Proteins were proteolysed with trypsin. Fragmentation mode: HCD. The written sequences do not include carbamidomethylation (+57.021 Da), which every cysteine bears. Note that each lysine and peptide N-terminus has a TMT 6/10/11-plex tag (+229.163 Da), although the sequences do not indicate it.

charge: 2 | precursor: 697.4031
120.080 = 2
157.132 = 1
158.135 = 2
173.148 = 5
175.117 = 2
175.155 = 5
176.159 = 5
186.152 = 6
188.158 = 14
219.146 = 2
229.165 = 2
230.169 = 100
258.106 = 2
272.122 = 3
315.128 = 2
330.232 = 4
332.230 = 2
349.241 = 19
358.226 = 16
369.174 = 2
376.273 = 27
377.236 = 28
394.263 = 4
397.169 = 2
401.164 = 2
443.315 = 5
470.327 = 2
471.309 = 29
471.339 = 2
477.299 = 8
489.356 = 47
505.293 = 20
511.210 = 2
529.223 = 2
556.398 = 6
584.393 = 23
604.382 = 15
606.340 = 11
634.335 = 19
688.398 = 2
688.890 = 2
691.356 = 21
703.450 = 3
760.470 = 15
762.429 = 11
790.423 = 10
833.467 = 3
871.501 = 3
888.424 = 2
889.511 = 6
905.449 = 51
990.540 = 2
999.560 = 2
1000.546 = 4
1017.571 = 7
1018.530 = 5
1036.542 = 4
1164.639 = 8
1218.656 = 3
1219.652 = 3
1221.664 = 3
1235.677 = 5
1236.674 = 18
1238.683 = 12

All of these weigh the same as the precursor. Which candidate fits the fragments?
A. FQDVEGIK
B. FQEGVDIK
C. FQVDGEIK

Selected: B, FQEGVDIK. The counts of b and y ions that match are 8 for A, 14 for B and 8 for C.

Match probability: 99%
Ion assignments:
376.273 y1
489.356 y2
604.382 y3
703.450 y4
760.470 y5
889.511 y6
1017.571 y7
377.236 b1
505.293 b2
634.335 b3
691.356 b4
790.423 b5
905.449 b6
1018.530 b7
871.501 y6-H2O
999.560 y7-H2O
1000.546 y7-NH3
888.424 b6-NH3
349.241 a1
477.299 a2
606.340 a3
762.429 a5
990.540 a7
688.398 precursor-H2O++
688.890 precursor-NH3++
258.106 int(QE)
272.122 int(GVD)
315.128 int(QEG)
401.164 int(EGVD)
120.080 imm(F)
230.169 cleaved tag